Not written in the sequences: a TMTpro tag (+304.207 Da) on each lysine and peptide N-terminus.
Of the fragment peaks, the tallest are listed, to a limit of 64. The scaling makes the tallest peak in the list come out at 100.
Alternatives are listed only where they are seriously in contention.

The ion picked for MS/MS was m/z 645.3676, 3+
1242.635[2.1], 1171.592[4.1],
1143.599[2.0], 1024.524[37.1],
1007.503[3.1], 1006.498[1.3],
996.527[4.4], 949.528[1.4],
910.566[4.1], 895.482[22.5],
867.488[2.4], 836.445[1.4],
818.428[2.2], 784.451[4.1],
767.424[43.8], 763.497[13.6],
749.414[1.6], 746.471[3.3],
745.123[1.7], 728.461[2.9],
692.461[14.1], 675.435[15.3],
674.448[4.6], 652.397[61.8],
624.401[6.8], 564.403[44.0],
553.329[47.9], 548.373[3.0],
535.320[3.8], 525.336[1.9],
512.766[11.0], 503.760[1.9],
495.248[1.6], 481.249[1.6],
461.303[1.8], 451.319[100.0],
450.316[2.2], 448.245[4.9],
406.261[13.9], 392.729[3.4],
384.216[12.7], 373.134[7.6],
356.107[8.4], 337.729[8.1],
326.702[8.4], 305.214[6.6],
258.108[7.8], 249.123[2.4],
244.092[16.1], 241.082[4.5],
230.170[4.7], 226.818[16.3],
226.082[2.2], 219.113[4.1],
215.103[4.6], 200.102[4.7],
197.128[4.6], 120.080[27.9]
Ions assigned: 451.319 y1 +K, 564.403 y2 +I, 692.461 y3 +Q, 763.497 y4 +A, 910.566 y5 +F, 406.261 b1 +T, 553.329 b2 +F, 652.397 b3 +V, 767.424 b4 +D, 895.482 b5 +Q, 1024.524 b6 +E, 1171.592 b7 +F, 1242.635 b8 +A, 674.448 y3-H2O, 675.435 y3-NH3, 746.471 y4-NH3, 535.320 b2-H2O, 749.414 b4-H2O, 1007.503 b6-NH3, 525.336 a2, 624.401 a3, 867.488 a5, 996.527 a6, 1143.599 a7, 200.102 int(AQ), 215.103 int(VD), 219.113 int(FA), 244.092 int(DQ), 258.108 int(QE), 373.134 int(DQE), 120.080 imm F, 305.214 tag ion
Interpretation: TFVDQEFAQIK [99%]
Monoisotopic mass: 1933.0806 Da
Matched intensity: 82%
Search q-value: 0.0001
Neutral mass: 1933.081 Da
Order taken from the database: none

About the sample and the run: Digestion protease: trypsin. Analysis was carried out on Orbitrap Fusion Lumos.